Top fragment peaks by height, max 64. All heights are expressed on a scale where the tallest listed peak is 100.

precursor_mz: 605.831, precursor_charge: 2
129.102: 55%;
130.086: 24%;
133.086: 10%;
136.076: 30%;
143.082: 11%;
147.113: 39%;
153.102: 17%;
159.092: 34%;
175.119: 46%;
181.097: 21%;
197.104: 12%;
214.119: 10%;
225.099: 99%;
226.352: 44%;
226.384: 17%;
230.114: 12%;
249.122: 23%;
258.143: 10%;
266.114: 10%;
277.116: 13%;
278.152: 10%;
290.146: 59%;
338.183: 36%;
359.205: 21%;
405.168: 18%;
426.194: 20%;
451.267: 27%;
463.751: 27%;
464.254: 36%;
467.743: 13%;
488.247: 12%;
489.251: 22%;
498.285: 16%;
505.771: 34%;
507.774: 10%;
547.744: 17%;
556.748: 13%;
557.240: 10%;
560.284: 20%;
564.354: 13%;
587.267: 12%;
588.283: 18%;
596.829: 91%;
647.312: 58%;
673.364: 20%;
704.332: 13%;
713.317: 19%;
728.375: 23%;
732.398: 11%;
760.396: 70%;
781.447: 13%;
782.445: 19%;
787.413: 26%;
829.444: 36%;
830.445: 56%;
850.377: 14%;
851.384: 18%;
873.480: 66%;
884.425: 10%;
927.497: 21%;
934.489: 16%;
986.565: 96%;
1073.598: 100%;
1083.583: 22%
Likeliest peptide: HSLLLSSSPNR [99%]
PTMs: none; Intensity explained: 40%; Bond coverage: 7 of 10; Measured neutral mass: 1209.647 Da
Interpreted peaks:
175.12 → y1
197.10 → a2
225.10 → b2
338.18 → b3
451.27 → b4
560.28 → y5
564.35 → b5
596.83 → p-H2O^2
647.31 → y6
760.40 → y7
873.48 → y8
986.57 → y9
1073.60 → y10

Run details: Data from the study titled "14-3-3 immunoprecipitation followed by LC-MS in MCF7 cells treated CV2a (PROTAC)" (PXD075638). The material is from Homo sapiens. Conditions of this sample: strain: MCF7; material: cells; extract: pan-14-3-3 immunoprecipitation. Digest: trypsin. Instrument used: Orbitrap Exploris 480. Fragmentation used: HCD.